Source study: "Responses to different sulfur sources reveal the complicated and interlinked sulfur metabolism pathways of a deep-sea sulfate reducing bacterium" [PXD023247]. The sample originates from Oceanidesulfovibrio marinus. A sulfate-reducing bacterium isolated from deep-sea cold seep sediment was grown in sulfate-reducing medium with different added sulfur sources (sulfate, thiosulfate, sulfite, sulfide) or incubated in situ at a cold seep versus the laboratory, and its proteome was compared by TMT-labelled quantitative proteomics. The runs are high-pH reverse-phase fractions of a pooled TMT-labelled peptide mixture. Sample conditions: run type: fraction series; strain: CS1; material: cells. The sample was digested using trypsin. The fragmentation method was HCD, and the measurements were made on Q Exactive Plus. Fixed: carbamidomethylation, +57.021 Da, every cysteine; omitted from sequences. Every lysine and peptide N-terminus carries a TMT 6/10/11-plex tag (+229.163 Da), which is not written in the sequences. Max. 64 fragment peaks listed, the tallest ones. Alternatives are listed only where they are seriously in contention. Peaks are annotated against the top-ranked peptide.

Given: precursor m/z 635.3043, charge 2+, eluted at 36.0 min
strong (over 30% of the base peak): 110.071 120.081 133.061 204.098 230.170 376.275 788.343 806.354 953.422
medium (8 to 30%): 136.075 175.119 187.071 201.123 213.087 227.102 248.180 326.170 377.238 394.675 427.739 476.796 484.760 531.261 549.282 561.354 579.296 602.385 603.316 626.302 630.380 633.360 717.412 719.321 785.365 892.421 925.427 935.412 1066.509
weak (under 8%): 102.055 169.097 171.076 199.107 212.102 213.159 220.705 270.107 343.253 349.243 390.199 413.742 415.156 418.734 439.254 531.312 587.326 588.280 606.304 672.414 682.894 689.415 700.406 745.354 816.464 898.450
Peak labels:
120.08: immonium F
953.42: b7
230.17: intact tag
133.06: y1
788.34: b6-H2O
204.10: y2
806.35: b6
187.07: y2-NH3
925.43: a7
935.41: b7-H2O
719.32: b5
626.30: precursor-H2O++
531.26: b3
1066.51: b8
102.06: immonium E
588.28: b4
Putative IDs:
- GEDGMSFIAN, high, 99%
Modifications: only the fixed ones
Chemical formula: C51[13C]4H85N12[15N]O19S
Calculated monoisotopic mass: 1268.5910 Da
Intensity explained: 42%
Backbone bonds with an ion: 7 of 9
Precursor neutral mass: 1268.594 Da
Specificity: one end was not made by the enzyme